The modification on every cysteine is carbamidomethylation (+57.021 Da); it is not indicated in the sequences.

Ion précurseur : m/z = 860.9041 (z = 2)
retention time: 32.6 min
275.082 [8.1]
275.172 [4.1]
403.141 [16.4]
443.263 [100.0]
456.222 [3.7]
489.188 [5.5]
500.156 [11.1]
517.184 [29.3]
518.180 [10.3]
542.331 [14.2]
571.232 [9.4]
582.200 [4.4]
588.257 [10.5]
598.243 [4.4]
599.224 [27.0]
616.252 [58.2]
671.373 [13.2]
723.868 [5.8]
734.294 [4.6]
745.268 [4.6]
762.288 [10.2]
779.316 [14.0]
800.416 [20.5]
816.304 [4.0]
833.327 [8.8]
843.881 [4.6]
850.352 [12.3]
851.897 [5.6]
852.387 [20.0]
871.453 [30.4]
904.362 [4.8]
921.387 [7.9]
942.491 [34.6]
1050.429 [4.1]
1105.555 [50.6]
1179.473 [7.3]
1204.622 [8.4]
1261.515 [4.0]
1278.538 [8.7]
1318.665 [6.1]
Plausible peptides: {"CNQNVYAAEEVPAAGK": "99%"}
Formula: C72H113N21O26S; Theoretical neutral mass: 1719.7886 Da; Mass error: +2.9 ppm; Explained intensity: 93%; Bond coverage: 11 of 15; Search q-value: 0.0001
Interpreted peaks:
443.263	y5
616.252	b5
1105.555	y11
942.491	y10
871.453	y9
517.184	b4
599.224	b5-NH3
800.416	y8
852.387	precursor-NH3 2+
403.141	b3
542.331	y6
779.316	b6
671.373	y7
850.352	b7
500.156	b4-NH3
588.257	a5
762.288	b6-NH3
833.327	b7-NH3
1278.538	b11
1204.622	y12
275.082	b2
921.387	b8
1179.473	b10
1318.665	y13
723.868	y14 2+
851.897	precursor-H2O 2+
489.188	a4
904.362	b8-NH3
598.243	b5-H2O
275.172	y3
1050.429	b9
1261.515	b11-NH3
456.222	int(NQNV)

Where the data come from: Organism of origin: Adineta vaga. Bdelloid rotifer Adineta vaga was exposed to X-ray radiation and its soluble proteome was compared with non-irradiated animals at several times after irradiation. The aim was to find proteins induced by ionizing radiation, such as a horizontally acquired DNA ligase. The sample: material: whole animal soluble protein extract. Enzyme: trypsin. Instrument of acquisition: timsTOF Pro.